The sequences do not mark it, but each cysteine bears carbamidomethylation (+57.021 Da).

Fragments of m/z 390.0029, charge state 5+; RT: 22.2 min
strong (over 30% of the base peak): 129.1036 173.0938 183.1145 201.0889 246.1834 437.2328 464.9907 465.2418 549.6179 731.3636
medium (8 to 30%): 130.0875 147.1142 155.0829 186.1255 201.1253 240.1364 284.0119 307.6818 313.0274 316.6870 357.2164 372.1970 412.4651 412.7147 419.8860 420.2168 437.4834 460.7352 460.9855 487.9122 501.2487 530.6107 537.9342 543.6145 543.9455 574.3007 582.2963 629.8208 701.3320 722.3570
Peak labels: 147.1142 is y1; 246.1834 is y2; 316.6870 is y5(2+); 574.3007 is y9(2+); 731.3636 is y12(2+); 487.9122 is y12(3+); 530.6107 is y13(3+); 549.6179 is y14(3+); 201.0889 is b2; 129.1036 is y1-18; 130.0875 is y1-17; 357.2164 is y3-18; 307.6818 is y5-18(2+); 501.2487 is y8-18(2+); 629.8208 is y10-17(2+); 722.3570 is y12-18(2+); 173.0938 is a2; 186.1255 is int GK
Candidate: AEVGKGEQKEEEEKEVK
Chance of being right: 99%
Lower-ranked matches: -
PTMs: none; Error: +7.2 ppm; Bonds covered: 8 of 16; Protein: Neurofilament medium polypeptide (NEFM, P07197); Location: 694-710; Organism: Homo sapiens; Measured neutral mass: 1944.978 Da

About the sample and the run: In terms of species, the sample is from Homo sapiens. Proteolysis was carried out with trypsin. The experiment used HCD for fragmentation.